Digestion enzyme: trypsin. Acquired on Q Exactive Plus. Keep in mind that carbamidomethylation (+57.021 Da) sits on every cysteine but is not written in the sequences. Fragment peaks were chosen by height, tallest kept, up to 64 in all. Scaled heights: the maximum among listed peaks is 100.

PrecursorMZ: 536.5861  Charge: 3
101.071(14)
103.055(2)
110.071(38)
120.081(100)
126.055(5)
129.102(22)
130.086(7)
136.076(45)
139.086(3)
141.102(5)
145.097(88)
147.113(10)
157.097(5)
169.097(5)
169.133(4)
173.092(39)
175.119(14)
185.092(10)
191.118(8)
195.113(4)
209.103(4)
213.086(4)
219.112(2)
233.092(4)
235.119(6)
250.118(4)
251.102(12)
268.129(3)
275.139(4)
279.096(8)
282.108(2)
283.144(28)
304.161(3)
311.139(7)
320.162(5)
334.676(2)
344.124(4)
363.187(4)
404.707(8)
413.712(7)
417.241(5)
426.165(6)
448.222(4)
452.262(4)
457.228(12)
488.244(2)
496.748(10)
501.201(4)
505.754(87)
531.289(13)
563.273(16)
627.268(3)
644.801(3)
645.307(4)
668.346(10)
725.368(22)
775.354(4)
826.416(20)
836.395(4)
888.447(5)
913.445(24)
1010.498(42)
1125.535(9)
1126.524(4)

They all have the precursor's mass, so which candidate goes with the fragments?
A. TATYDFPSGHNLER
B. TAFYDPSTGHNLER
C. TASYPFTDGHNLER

The answer is B.

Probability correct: 99%
Peak identities: 120.081 = F immonium, 145.097 = a2, 505.754 = y9²⁺, 136.076 = Y immonium, 1010.498 = y9, 173.092 = b2, 110.071 = H immonium, 283.144 = int FY-CO, 913.445 = y8, 725.368 = y6, 826.416 = y7, 563.273 = y10²⁺, 175.119 = y1, 531.289 = y4, 457.228 = y8²⁺, 251.102 = int YD-CO, 668.346 = y5, 496.748 = y9-H2O²⁺, 185.092 = int PS, 1125.535 = y10, 404.707 = y7-H2O²⁺, 191.118 = int AF-CO, 279.096 = int YD, 311.139 = int FY, 413.712 = y7²⁺, 426.165 = int FYD, 157.097 = int PS-CO, 417.241 = y3, 320.162 = b3, 448.222 = y8-H2O²⁺, 363.187 = y6²⁺, 213.086 = int DP, 645.307 = y11²⁺ isotope, 644.801 = y11²⁺, 304.161 = y2, 219.112 = int AF, 334.676 = y5²⁺